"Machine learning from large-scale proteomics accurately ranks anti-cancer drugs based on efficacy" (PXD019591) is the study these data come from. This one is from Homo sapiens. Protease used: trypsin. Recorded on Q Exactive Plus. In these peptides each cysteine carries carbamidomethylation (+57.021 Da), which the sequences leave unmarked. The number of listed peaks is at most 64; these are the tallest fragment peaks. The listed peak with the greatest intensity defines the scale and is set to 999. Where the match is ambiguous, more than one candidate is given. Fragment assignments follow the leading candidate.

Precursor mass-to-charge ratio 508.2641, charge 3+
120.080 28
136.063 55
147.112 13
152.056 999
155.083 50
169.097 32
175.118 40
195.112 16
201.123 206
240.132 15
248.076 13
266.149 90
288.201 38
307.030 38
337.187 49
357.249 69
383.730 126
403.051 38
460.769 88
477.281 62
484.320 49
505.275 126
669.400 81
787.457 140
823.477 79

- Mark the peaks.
  175.118 (y1+), 288.201 (y2+), 169.097 (b2+), 240.132 (b3+), 337.187 (b4+), 505.275 (b6+), 484.320 (y4-H3PO4+), 669.400 (y6-H3PO4+), 383.730 (y7-H3PO4++), 823.477 (y8-H3PO4+), 460.769 (y9-H3PO4++), 477.281 (a6+), 266.149 (internal-APP)

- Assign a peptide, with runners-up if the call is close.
  PAAPPAPGPGQLT[Phospho]LR
ID confidence: confident
Other candidates: n/a